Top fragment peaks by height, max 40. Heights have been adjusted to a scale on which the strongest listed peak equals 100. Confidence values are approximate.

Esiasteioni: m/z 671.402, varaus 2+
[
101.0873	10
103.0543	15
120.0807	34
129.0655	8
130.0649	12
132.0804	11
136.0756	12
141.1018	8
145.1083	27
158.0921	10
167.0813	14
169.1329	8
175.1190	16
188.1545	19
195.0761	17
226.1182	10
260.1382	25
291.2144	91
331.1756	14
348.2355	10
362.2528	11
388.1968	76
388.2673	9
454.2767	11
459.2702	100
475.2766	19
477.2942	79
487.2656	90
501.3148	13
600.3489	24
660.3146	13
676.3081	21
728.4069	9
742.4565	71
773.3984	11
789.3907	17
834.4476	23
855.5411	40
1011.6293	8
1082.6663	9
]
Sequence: (itraq4)-DAGVIAGLNVLR
Conf.: high
PTMs: an iTRAQ 4-plex tag on the N-terminus
Elemental formula: C56[13C]3H104N17[15N]O17
Theoretical neutral mass: 1340.7898 Da
Explained intensity: 52%
Observed mass: 1340.789 Da
Stretches of unproven order: A6-G7, N9-L11
Ions assigned: {"y1 +R": 175.1190, "y4 +NVL": 501.3148, "y7 +AGL": 742.4565, "y8 +I": 855.5411, "y10 +GV": 1011.6293, "y11 +A": 1082.6663, "b1 +(itraq4)-D": 260.1382, "b2 +A": 331.1756, "b3 +G": 388.1968, "b4 +V": 487.2656, "b5 +I": 600.3489, "b7 +AG": 728.4069, "y1-NH3": 158.0921, "a4": 459.2702, "cleaved tag": 145.1083}

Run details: In terms of species, the sample is from Homo sapiens. Experimental condition: material: brain vessel tissue; groups in itraq mix: control and three intracranial aneurysm subgroups (pooled). The enzyme used for digestion was trypsin. Instrument and fragmentation method: LTQ Orbitrap, HCD.